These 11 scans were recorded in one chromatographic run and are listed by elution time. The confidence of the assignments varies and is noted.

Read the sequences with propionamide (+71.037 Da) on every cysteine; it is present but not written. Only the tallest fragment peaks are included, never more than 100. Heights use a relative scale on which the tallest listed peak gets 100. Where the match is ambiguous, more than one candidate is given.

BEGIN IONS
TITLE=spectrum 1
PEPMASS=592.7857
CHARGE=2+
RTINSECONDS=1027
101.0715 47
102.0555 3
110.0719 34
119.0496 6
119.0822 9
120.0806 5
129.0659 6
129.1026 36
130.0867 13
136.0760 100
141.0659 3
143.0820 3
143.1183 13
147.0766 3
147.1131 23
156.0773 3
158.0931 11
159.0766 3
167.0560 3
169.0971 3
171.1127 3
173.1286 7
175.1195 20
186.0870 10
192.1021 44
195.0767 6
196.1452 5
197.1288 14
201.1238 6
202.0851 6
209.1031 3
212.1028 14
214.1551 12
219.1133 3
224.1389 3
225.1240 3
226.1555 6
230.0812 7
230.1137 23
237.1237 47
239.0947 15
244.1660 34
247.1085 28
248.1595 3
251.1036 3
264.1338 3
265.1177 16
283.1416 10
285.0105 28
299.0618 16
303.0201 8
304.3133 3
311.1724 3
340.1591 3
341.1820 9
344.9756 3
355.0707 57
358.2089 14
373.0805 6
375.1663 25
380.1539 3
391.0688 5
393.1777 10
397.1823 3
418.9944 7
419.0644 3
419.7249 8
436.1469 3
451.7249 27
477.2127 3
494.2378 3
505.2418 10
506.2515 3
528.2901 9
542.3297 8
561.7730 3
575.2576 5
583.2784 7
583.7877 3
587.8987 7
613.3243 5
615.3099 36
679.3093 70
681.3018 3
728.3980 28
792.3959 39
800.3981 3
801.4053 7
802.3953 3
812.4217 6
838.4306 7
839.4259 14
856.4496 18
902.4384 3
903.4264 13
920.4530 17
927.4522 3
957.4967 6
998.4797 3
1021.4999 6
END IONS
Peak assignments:
mz,ion
175.1195,y1 +R
505.2418,y4 +SEN
792.3959,y7 +SLS
920.4530,y8 +Q
1021.4999,y9 +T
265.1177,b2 +YT
393.1777,b3 +Q
158.0931,y1-17
575.2576,y5-17
902.4384,y8-18
903.4264,y8-17
451.7249,y8-18^2+
247.1085,b2-18
375.1663,b3-18
237.1237,a2
583.7877,prec-18^2+
101.0715,Imm-Q
102.0555,Imm-E
136.0760,Imm-Y
Best candidate: YTQSLSSENR (speculative) or NAADGAAVHAMR with an M+1 precursor (speculative)

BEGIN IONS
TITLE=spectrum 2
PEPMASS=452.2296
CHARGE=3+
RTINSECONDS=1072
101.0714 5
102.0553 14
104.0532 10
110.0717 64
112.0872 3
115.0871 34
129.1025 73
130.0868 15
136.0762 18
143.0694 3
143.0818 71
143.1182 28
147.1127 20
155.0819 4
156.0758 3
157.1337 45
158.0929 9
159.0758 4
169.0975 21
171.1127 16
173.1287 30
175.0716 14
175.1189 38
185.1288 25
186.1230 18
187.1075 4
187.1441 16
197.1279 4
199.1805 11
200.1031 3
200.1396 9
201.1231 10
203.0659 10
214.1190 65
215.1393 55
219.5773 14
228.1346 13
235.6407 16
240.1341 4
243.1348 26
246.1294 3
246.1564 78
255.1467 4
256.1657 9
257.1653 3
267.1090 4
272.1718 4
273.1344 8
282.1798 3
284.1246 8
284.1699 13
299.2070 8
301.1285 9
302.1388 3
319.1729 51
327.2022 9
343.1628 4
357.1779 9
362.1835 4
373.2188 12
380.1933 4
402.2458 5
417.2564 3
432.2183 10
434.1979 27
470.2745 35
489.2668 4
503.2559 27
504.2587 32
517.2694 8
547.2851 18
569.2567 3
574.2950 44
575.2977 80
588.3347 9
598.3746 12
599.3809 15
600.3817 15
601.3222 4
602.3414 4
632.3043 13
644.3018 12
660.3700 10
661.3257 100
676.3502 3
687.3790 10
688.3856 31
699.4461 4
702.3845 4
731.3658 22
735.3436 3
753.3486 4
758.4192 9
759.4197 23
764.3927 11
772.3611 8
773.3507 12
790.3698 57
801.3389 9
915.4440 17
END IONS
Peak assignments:
mz,ion
175.1189,y1 +R
373.2188,y3 +PT
470.2745,y4 +P
235.6407,y4^2+
601.3222,y5 +M
267.1090,b2 +EH
380.1933,b3 +I
753.3486,b7
158.0929,y1-17
362.1835,b3-18
735.3436,b7-18
102.0553,a1
101.0714,Imm-Q
104.0532,Imm-M
110.0717,Imm-H
112.0872,Imm-R-17
Best candidate: EHISQTGMPPTR with an M+1 precursor (tentative)

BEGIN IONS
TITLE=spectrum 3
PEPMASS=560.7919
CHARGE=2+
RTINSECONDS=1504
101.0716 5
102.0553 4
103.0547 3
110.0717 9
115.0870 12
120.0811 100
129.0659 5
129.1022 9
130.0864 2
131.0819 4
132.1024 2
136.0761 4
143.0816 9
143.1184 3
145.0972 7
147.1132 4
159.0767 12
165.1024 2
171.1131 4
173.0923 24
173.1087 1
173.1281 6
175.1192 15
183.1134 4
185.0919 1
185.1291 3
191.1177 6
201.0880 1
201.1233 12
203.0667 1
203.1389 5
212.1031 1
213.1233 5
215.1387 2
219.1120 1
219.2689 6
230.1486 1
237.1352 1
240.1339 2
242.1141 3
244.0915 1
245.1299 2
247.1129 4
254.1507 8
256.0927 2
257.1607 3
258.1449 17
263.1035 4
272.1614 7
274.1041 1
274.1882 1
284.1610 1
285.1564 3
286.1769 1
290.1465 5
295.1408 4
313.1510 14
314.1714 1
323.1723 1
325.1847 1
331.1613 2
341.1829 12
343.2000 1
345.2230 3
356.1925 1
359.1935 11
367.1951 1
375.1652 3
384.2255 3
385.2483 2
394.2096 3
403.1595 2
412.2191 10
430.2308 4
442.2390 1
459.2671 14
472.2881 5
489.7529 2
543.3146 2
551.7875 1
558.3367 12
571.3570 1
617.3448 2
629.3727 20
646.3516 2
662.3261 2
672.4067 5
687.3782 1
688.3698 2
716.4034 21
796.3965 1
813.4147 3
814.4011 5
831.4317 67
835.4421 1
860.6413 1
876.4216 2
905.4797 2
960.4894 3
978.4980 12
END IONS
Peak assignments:
mz,ion
175.1192,y1 +R
274.1882,y2 +V
345.2230,y3 +A
459.2671,y4 +N
558.3367,y5 +V
629.3727,y6 +A
716.4034,y7 +S
831.4317,y8 +N[Deamidated]
978.4980,y9 +F
489.7529,y9^2+
143.0816,b2 +AA
290.1465,b3 +F
257.1607,y2-17
442.2390,y4-17
813.4147,y8-18
814.4011,y8-17
960.4894,y9-18
115.0870,a2
551.7875,prec-18^2+
131.0819,SA-28 internal
143.1184,AV-28 internal
159.0767,SA internal
171.1131,AV internal
191.1177,AF-28 internal
203.0667,N[Deamidated]S internal
219.1120,AF internal
240.1339,SAV-18 internal
256.0927,N[Deamidated]SA-18 internal
258.1449,SAV internal
263.1035,FN[Deamidated] internal
274.1041,N[Deamidated]SA internal
285.1564,AVN internal
356.1925,AVNA internal
384.2255,VNAV internal
120.0811,Imm-F
Best candidate: AAFN[Deamidated]SAVNAVR (firm)
Explained intensity: 59%
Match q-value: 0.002

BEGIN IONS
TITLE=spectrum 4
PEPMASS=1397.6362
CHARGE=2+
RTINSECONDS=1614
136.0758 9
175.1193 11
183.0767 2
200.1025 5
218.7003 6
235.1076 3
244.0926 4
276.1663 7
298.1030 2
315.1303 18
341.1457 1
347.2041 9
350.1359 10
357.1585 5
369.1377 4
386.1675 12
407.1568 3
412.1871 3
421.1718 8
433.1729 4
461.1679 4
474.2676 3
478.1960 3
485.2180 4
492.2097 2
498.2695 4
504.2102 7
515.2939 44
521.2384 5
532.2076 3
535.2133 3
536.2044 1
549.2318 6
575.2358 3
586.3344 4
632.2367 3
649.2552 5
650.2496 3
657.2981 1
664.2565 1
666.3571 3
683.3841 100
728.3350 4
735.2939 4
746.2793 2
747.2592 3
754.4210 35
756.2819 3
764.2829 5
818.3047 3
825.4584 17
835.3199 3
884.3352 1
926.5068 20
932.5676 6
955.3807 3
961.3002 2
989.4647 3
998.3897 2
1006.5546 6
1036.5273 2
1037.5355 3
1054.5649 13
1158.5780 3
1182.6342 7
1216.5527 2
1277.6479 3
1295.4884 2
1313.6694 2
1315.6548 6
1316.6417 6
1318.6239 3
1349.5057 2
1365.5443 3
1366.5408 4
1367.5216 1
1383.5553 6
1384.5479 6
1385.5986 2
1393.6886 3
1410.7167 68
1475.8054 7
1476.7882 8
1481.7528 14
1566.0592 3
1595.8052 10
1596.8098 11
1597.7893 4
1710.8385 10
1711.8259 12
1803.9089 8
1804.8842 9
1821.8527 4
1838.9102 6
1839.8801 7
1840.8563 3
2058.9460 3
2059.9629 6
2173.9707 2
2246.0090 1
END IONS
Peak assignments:
mz,ion
175.1193,y1 +R
276.1663,y2 +T
347.2041,y3 +A
515.2939,y5 +PA
586.3344,y6 +A
683.3841,y7 +P
754.4210,y8 +A
825.4584,y9 +A
926.5068,y10 +T
1054.5649,y11 +Q
1182.6342,y12 +Q
1313.6694,y13 +M
1410.7167,y14 +P
1481.7528,y15 +A
1595.8052,y16 +N
1710.8385,y17 +D
200.1025,b2 +AQ
315.1303,b3 +D
386.1675,b4 +A
549.2318,b5 +Y
735.2939,b7 +AD
955.3807,b9 +GY
1383.5553,b13
498.2695,y5-17
666.3571,y7-17
1037.5355,y11-17
1393.6886,y14-17
1821.8527,y18-17
183.0767,b2-17
298.1030,b3-17
369.1377,b4-17
532.2076,b5-17
1295.4884,b12-17
1365.5443,b13-18
521.2384,a5
235.1076,AY internal
244.0926,QD internal
350.1359,DAY internal
357.1585,PMQ internal
407.1568,YQD internal
421.1718,DAYA internal
478.1960,QDAY internal
485.2180,PMQQ internal
136.0758,Imm-Y
1366.5408,b13-18 iso1
1384.5479,b13 iso1
1596.8098,y16 iso1
Best candidate: AQDAYADGYQDNAPMQQTAAPAPAATR with an M+1 precursor (firm)
Explained intensity: 72%
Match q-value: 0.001

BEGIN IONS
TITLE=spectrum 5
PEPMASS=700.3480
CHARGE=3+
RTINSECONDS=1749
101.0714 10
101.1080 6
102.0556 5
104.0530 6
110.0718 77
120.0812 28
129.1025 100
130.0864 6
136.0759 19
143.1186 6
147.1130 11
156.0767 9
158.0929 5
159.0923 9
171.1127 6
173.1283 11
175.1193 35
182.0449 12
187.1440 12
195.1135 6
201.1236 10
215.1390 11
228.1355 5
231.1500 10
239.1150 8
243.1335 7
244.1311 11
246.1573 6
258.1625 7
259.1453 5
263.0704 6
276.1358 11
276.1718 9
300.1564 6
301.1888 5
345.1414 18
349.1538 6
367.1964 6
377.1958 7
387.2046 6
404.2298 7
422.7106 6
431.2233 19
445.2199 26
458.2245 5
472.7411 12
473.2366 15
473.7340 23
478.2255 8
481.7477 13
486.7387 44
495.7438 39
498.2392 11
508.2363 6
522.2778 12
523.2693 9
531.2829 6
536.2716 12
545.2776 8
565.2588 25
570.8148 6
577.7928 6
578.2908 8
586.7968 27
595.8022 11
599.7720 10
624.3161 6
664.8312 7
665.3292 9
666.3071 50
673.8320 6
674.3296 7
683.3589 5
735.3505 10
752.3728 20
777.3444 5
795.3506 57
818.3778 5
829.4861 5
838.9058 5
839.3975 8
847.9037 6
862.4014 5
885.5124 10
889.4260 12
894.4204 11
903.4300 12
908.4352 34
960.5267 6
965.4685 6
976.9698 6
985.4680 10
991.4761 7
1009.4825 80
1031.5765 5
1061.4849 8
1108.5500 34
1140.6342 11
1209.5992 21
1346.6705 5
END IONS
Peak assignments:
mz,ion
175.1193,y1 +R
246.1573,y2 +A
377.1958,y3 +M
508.2363,y4 +M
565.2588,y5 +G
666.3071,y6 +T
795.3506,y7 +E
908.4352,y8 +I
1009.4825,y9 +T
1108.5500,y10 +V
1209.5992,y11 +T
673.8320,y12^2+ +H
847.9037,y15^2+ +YGQ
985.4680,y17^2+ +FQ
276.1718,b2 +KF
404.2298,b3 +Q
624.3161,b5 +YG
752.3728,b6 +Q
889.4260,b7 +H
445.2199,b7^2+
495.7438,b8^2+ +T
545.2776,b9^2+ +V
595.8022,b10^2+ +T
158.0929,y1-17
777.3444,y7-18
991.4761,y9-18
664.8312,y12-18^2+
838.9058,y15-18^2+
839.3975,y15-17^2+
258.1625,b2-18
259.1453,b2-17
387.2046,b3-17
735.3505,b6-17
486.7387,b8-18^2+
536.2716,b9-18^2+
586.7968,b10-18^2+
101.1080,a1
173.1283,TV-28 internal
187.1440,TI-28 internal
201.1236,TV internal
215.1390,TI internal
239.1150,HT internal
243.1335,IE internal
276.1358,FQ internal
349.1538,QYG internal
101.0714,Imm-Q
102.0556,Imm-E
104.0530,Imm-M
110.0718,Imm-H
120.0812,Imm-F
136.0759,Imm-Y
665.3292,y12-18^2+ iso1
674.3296,y12^2+ iso1
Best candidate: KFQYGQHTVTIETGMMAR with an M+1 precursor (firm)
Explained intensity: 64%
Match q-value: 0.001

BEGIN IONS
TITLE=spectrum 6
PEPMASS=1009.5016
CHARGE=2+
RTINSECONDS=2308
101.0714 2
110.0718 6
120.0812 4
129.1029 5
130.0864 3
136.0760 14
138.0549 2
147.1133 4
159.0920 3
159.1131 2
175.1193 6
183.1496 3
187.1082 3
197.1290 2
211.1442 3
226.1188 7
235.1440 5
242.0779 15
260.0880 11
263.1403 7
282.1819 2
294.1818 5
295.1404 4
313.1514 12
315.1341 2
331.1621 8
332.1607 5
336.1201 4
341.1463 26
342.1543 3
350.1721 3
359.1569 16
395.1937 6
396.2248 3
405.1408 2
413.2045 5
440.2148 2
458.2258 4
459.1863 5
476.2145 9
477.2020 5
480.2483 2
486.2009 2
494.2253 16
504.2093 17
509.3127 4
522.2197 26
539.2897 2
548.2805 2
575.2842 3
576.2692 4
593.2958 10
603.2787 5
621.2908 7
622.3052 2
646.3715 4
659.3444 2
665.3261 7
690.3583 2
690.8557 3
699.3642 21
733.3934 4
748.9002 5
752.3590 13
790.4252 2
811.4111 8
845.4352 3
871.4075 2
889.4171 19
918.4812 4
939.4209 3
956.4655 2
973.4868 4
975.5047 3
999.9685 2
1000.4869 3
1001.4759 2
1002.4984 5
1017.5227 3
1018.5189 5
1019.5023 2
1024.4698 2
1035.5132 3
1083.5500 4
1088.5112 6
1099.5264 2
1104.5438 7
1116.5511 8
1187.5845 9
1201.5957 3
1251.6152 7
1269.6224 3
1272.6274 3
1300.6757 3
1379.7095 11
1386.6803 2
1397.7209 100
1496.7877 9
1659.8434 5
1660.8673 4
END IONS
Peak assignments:
mz,ion
147.1133,y1 +K
294.1818,y2 +F
480.2483,y4 +GE
665.3261,y6 +GQ
752.3590,y7 +S
889.4171,y8 +H
1002.4984,y9 +I
1116.5511,y10 +N
1187.5845,y11 +A
1300.6757,y12 +L
1397.7209,y13 +P
699.3642,y13^2+
1496.7877,y14 +V
748.9002,y14^2+
1659.8434,y15 +Y
260.0880,b3 +N[Deamidated]GS
359.1569,b4 +V
522.2197,b5 +Y
621.2908,b6 +V
129.1029,y1-18
130.0864,y1-17
871.4075,y8-18
1099.5264,y10-17
1379.7095,y13-18
690.3583,y13-18^2+
690.8557,y13-17^2+
242.0779,b3-18
341.1463,b4-18
504.2093,b5-18
603.2787,b6-18
331.1621,a4
494.2253,a5
593.2958,a6
159.1131,SV-28 internal
183.1496,PL-28 internal
187.1082,SV internal
197.1290,VP internal
211.1442,PL internal
235.1440,VY-28 internal
263.1403,VY internal
282.1819,PLA internal
332.1607,SVY-18 internal
350.1721,SVY internal
396.2248,PLAN internal
509.3127,PLANI internal
646.3715,PLANIH internal
101.0714,Imm-Q
110.0718,Imm-H
120.0812,Imm-F
136.0760,Imm-Y
Best candidate: N[Deamidated]GSVYVPLANIHSGQGEFK (firm)
Explained intensity: 71%
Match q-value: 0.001

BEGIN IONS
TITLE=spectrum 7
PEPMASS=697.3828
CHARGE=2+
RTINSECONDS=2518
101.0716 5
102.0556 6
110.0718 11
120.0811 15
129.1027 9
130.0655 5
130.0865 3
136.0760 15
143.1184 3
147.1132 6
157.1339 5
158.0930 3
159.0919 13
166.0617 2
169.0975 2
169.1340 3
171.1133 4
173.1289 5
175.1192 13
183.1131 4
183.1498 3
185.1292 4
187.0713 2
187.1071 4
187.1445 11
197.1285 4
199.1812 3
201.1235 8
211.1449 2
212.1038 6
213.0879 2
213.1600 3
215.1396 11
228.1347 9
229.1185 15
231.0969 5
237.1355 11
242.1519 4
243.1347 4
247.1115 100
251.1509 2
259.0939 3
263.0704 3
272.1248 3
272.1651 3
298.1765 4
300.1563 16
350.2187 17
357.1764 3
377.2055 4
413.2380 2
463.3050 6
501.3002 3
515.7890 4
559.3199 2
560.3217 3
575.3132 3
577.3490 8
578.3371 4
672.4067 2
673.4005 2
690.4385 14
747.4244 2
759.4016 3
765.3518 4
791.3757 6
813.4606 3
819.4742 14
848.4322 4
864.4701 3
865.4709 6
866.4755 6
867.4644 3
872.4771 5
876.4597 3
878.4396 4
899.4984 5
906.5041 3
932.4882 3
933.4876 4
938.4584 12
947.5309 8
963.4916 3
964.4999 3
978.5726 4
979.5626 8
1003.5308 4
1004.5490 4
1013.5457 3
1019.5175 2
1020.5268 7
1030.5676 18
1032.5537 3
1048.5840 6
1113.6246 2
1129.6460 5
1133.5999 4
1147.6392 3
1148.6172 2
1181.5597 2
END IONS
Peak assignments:
mz,ion
247.1115,y2 +PM
237.1355,b2 +VH
350.2187,b3 +I
463.3050,b4 +I
577.3490,b5 +N
690.4385,b6 +L
819.4742,b7 +E
947.5309,b8 +Q
1048.5840,b9 +T
1147.6392,b10 +V
560.3217,b5-17
673.4005,b6-17
1030.5676,b9-18
515.7890,b9-18^2+
1129.6460,b10-18
298.1765,TVP internal
357.1764,NLE internal
101.0716,Imm-Q
102.0556,Imm-E
110.0718,Imm-H
Best candidate: VHIINLEQTVPM (firm)
Explained intensity: 39%
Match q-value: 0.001

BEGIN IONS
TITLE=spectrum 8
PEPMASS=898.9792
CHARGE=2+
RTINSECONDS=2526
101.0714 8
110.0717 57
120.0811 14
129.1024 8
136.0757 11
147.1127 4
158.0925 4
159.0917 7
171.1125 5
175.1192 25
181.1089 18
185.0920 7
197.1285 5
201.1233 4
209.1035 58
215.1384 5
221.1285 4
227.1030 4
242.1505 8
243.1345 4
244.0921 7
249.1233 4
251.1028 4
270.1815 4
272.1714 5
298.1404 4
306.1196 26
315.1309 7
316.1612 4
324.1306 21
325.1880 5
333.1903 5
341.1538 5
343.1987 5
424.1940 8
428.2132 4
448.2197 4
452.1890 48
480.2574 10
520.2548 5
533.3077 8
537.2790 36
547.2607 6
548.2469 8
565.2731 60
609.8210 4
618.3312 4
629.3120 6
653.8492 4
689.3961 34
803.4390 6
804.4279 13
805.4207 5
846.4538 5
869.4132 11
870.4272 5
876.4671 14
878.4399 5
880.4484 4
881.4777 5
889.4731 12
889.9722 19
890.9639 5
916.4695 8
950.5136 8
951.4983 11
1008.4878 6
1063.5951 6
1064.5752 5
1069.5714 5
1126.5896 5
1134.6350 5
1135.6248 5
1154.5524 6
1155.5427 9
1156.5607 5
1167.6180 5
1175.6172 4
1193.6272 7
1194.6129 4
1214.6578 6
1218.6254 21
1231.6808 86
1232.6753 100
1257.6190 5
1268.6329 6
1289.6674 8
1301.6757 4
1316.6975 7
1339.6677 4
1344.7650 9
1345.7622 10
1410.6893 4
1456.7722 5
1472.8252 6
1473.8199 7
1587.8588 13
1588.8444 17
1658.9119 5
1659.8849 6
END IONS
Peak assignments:
mz,ion
175.1192,y1 +R
333.1903,y3 +GT
533.3077,y5 +SI
689.3961,y7 +GV
803.4390,y8 +N
950.5136,y9 +F
1063.5951,y10 +L
1134.6350,y11 +A
1231.6808,y12 +P
1344.7650,y13 +L
1472.8252,y14 +Q
1587.8588,y15 +D
1658.9119,y16 +A
209.1035,b2 +HA
324.1306,b3 +D
452.1890,b4 +Q
565.2731,b5 +L
846.4538,b8 +PAL
158.0925,y1-17
316.1612,y3-17
1214.6578,y12-17
306.1196,b3-18
547.2607,b5-18
548.2469,b5-17
181.1089,a2
424.1940,a4
537.2790,a5
889.4731,prec-18^2+
889.9722,prec-17^2+
171.1125,IG internal
201.1233,SI internal
242.1505,QL internal
244.0921,DQ internal
315.1309,ADQ internal
428.2132,ADQL internal
101.0714,Imm-Q
110.0717,Imm-H
120.0811,Imm-F
1232.6753,y12 iso1
1345.7622,y13 iso1
1473.8199,y14 iso1
Best candidate: HADQLPALFNGVSIGTR with an M+1 precursor (firm)
Explained intensity: 68%
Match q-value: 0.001

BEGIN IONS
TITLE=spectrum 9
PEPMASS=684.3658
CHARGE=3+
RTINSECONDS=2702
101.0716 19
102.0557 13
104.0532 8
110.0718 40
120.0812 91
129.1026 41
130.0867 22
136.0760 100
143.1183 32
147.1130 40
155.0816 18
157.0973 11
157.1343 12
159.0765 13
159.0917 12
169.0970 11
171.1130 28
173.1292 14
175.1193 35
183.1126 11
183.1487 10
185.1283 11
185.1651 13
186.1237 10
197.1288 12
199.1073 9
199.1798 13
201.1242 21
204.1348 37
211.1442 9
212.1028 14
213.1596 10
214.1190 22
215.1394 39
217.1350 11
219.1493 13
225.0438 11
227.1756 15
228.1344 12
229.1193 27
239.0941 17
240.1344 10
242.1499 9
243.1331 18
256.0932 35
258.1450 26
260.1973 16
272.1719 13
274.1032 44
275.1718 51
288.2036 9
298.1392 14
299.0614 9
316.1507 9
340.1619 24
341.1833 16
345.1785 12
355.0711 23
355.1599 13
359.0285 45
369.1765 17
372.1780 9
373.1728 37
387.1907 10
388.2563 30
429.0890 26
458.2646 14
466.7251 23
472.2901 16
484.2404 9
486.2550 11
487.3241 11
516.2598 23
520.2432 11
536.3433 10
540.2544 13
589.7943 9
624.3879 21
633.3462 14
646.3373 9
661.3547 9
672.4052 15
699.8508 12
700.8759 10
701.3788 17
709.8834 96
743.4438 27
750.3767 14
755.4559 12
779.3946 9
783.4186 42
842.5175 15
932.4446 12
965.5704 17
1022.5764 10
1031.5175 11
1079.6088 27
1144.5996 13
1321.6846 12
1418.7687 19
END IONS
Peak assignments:
mz,ion
147.1130,y1 +K
204.1348,y2 +G
275.1718,y3 +A
388.2563,y4 +I
487.3241,y5 +V
624.3879,y6 +H
965.5704,y9 +PLM
1022.5764,y10 +G
1079.6088,y11 +G
1321.6846,y14 +GGQ
661.3547,y14^2+
1418.7687,y15 +P
709.8834,y15^2+
783.4186,y16^2+ +F
229.1193,b2 +LN[Deamidated]
316.1507,b3 +S
387.1907,b4 +A
486.2550,b5 +V
129.1026,y1-18
130.0867,y1-17
186.1237,y2-18
258.1450,y3-17
701.3788,y15-17^2+
298.1392,b3-18
369.1765,b4-18
201.1242,a2
458.2646,a5
212.1028,PGG internal
242.1499,IAG internal
256.0932,N[Deamidated]SA-18 internal
274.1032,N[Deamidated]SA internal
340.1619,PGGQ internal
373.1728,N[Deamidated]SAV internal
101.0716,Imm-Q
104.0532,Imm-M
110.0718,Imm-H
120.0812,Imm-F
Best candidate: LN[Deamidated]SAVFPGGQGGPLMHVIAGK (firm)
Explained intensity: 49%
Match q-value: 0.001

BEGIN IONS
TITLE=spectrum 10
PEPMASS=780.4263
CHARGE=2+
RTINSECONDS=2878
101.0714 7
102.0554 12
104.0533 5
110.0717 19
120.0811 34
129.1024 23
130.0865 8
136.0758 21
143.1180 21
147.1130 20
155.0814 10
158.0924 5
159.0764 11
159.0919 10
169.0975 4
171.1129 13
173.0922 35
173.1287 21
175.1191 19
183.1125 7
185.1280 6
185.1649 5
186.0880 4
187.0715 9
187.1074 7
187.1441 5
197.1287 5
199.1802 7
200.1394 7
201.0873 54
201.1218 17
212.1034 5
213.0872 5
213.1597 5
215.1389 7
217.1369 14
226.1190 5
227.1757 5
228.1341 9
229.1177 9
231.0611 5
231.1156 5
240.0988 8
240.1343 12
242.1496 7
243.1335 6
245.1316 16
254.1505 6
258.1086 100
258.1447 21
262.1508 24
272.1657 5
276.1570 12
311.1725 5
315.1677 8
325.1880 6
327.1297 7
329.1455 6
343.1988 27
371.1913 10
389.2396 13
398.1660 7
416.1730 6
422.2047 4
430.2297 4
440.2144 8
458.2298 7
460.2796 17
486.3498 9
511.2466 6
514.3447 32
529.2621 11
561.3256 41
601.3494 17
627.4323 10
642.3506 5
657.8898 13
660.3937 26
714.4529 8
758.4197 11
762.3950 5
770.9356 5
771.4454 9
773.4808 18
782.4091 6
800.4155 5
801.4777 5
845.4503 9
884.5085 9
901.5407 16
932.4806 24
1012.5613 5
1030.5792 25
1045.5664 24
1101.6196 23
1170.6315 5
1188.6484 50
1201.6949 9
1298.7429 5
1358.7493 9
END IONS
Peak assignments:
mz,ion
147.1130,y1 +K
276.1570,y2 +E
389.2396,y3 +L
460.2796,y4 +A
561.3256,y5 +T
660.3937,y6 +V
773.4808,y7 +L
901.5407,y8 +Q
1030.5792,y9 +E
1101.6196,y10 +A
1188.6484,y11 +S
1358.7493,y13 +GL
201.0873,b2 +AE
258.1086,b3 +G
371.1913,b4 +L
458.2298,b5 +S
529.2621,b6 +A
129.1024,y1-18
130.0865,y1-17
258.1447,y2-18
884.5085,y8-17
1012.5613,y9-18
1170.6315,y11-18
240.0988,b3-18
440.2144,b5-18
511.2466,b6-18
173.0922,a2
343.1988,a4
430.2297,a5
143.1180,GL-28 internal
159.0764,SA internal
171.1129,GL internal
173.1287,LS-28 internal
183.1125,LS-18 internal
185.1280,AL internal
185.1649,LV-28 internal
187.0715,EG internal
201.1218,LS internal
213.1597,LV internal
215.1389,LE-28 internal
242.1496,QL internal
243.1335,LE internal
329.1455,AEQ internal
101.0714,Imm-Q
102.0554,Imm-E
Best candidate: AEGLSAEQLVTALEK with an M+1 precursor (firm)
Explained intensity: 59%
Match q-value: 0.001

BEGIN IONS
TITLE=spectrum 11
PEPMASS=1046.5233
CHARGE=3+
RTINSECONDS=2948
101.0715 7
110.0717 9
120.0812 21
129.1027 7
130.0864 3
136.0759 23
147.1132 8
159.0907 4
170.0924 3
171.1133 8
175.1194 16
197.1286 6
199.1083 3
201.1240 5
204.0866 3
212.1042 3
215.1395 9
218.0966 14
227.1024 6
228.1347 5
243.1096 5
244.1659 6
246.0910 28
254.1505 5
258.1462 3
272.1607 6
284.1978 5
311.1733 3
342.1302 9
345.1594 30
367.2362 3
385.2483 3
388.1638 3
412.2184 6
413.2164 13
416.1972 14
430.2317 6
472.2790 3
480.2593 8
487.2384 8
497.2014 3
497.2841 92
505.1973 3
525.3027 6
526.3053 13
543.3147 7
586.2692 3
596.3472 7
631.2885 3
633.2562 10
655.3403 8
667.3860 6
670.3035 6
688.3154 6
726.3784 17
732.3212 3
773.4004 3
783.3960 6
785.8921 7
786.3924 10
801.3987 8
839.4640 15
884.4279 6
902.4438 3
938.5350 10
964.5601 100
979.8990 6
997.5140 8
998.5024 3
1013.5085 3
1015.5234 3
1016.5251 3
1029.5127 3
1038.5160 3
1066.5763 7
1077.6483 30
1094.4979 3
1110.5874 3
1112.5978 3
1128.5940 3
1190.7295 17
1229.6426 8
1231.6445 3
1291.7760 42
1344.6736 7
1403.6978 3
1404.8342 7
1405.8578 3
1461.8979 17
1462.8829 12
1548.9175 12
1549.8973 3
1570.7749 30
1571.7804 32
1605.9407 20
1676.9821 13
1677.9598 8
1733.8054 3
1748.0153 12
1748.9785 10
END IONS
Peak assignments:
mz,ion
147.1132,y1 +K
413.2164,y3 +HE
526.3053,y4 +L
655.3403,y5 +E
726.3784,y6 +A
839.4640,y7 +I
938.5350,y8 +V
1066.5763,y9 +Q
1229.6426,y10 +Y
1344.6736,y11 +D
1570.7749,y13 +PE
785.8921,y13^2+
171.1133,b2 +LG
284.1978,b3 +L
385.2483,b4 +T
472.2790,b5 +S
543.3147,b6 +A
129.1027,y1-18
130.0864,y1-17
258.1462,y2-18
367.2362,b4-18
525.3027,b6-18
243.1096,AGGG internal
254.1505,GLT-18 internal
272.1607,GLT internal
342.1302,PED internal
505.1973,YPED internal
633.2562,PEDYQ internal
732.3212,PEDYQV internal
101.0715,Imm-Q
110.0717,Imm-H
120.0812,Imm-F
136.0759,Imm-Y
786.3924,y13^2+ iso1
1571.7804,y13 iso1
Best candidate: LGLTSAIDAGGGFQNYPEDYQVIAELHEK with an M+2 precursor (good)
Explained intensity: 33%
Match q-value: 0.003

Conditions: Proteins were proteolysed with trypsin. The instrument in this experiment was Q Exactive.